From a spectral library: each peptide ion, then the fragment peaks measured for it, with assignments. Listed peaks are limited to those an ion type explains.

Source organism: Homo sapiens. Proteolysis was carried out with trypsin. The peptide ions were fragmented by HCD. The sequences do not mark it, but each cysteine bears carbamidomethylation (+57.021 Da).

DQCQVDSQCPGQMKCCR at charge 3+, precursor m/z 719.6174
175.12,52 <y1>;
216.10,54 <a2>;
226.08,55 <b2-H2O>;
227.07,132 <b2-NH3>;
244.09,373 <b2>;
289.09,301 <internal-QC>;
335.15,37 <y2>;
376.13,34 <a3>;
386.11,42 <b3-H2O>;
388.16,51 <internal-CQV>;
404.12,144 <b3>;
470.20,55 <y7^2>;
495.18,225 <y3>;
518.73,341 <y8^2>;
590.22,49 <y9-NH3^2>;
598.74,252 <y9^2>;
623.27,126 <y4>;
654.26,57 <y10-NH3^2>;
706.28,320 <y11^2>;
737.29,37 <y5-NH3>;
754.31,194 <y5>;
754.79,51 <y12-H2O^2>;
763.80,330 <y12^2>;
804.32,36 <y13-H2O^2>;
813.33,241 <y13^2>;
868.85,143 <y14-NH3^2>;
882.37,57 <y6>;
939.39,120 <y7>;
957.38,153 <y15^2>;
1019.43,106 <y8-NH3>;
1036.44,999 <y8>;
1196.47,294 <y9>;
1526.60,109 <y12>
Confidence in the match: 99%